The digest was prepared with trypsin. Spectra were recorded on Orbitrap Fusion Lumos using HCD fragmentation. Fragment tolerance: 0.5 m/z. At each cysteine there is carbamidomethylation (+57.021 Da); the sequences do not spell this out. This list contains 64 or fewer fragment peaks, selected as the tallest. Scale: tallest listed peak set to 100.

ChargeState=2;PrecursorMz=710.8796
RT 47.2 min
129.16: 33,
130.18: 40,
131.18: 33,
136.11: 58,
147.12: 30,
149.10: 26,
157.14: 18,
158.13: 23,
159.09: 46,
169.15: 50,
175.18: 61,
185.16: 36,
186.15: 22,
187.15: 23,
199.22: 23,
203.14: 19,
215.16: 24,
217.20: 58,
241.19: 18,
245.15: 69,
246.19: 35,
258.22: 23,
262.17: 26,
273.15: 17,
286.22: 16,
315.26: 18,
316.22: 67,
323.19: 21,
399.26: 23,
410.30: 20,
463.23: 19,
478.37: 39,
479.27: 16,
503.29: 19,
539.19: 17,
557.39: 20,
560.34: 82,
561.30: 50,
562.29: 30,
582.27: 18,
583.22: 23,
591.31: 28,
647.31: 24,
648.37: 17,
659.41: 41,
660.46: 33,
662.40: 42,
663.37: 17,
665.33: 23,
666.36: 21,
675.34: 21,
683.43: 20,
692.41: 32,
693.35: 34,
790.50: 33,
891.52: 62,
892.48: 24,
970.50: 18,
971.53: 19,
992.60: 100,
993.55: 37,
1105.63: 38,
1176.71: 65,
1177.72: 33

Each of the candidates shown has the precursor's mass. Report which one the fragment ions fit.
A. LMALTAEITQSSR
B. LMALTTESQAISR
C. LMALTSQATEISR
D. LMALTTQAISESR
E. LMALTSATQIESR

The peptide is LMALTTQAISESR (D). The counts of b and y ions that match are 9 for A, 9 for B, 8 for C, 12 for D and 8 for E.

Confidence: 99%
What each peak is: y1 +R (175.18); y2 +S (262.17); y4 +SE (478.37); y5 +I (591.31); y6 +A (662.40); y7 +Q (790.50); y8 +T (891.52); y9 +T (992.60); y10 +L (1105.63); y11 +A (1176.71); b2 +LM (245.15); b3 +A (316.22); y1-H2O (157.14); y1-NH3 (158.13); a2 (217.20); y4 isotope (479.27); y6 isotope (663.37); y8 isotope (892.48); y9 isotope (993.55); y11 isotope (1177.72)